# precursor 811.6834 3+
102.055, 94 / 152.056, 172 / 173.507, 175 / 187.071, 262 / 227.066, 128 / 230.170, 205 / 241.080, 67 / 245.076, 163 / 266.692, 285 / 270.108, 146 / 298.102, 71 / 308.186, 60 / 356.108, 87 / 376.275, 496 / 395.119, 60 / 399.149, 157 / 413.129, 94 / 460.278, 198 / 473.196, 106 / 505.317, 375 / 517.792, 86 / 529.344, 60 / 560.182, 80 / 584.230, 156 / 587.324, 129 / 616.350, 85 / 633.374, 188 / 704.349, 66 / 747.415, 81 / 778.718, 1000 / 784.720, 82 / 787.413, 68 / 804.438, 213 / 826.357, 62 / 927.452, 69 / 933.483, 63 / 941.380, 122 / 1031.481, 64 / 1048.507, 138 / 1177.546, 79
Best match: EDEGEPGDEGQLEDEGNQEK[TMT6plex]
Certainty: 99%
Other contenders: -
Modifications: a TMT 6/10/11-plex tag on K20
Elemental formula: C94[13C]4H150N25[15N]O46
Precursor error: -0.8 ppm
Bond coverage: 10 of 19
Organism: Homo sapiens
Order not fixed by the main ion series: E1-D2, E3-E5, P6-L12
Assignments:
102.055, 94 = a1 / 152.056, 172 = n/a / 173.507, 175 = n/a / 187.071, 262 = int EG / 227.066, 128 = b2-18 / 230.170, 205 = intact tag / 241.080, 67 = n/a / 245.076, 163 = b2 / 266.692, 285 = n/a / 270.108, 146 = int PGD / 298.102, 71 = n/a / 308.186, 60 = y3-18^2+ / 356.108, 87 = b3-18 / 376.275, 496 = y1 / 395.119, 60 = n/a / 399.149, 157 = int EPGD / 413.129, 94 = b4-18 / 460.278, 198 = n/a / 473.196, 106 = n/a / 505.317, 375 = y2 / 517.792, 86 = n/a / 529.344, 60 = n/a / 560.182, 80 = b5 / 584.230, 156 = int PGDEGQ / 587.324, 129 = n/a / 616.350, 85 = y3-17 / 633.374, 188 = y3 / 704.349, 66 = n/a / 747.415, 81 = y4 / 778.718, 1000 = n/a / 784.720, 82 = n/a / 787.413, 68 = y5-17 / 804.438, 213 = y5 / 826.357, 62 = n/a / 927.452, 69 = n/a / 933.483, 63 = y6 / 941.380, 122 = n/a / 1031.481, 64 = y7-17 / 1048.507, 138 = y7 / 1177.546, 79 = y8

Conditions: Species: Homo sapiens. Experimental condition: material: pituitary tumour tissue; clinical group: non-functioning pituitary tumour; extract: TiO2 phosphopeptide enrichment; tmt channels: non-invasive/non-recurrent (126), invasive (127, 129), recurrent (130); fraction: bRPLC fraction 3. Proteins were subjected to digestion with trypsin. Acquisition details: instrument LTQ Orbitrap, fragmentation HCD.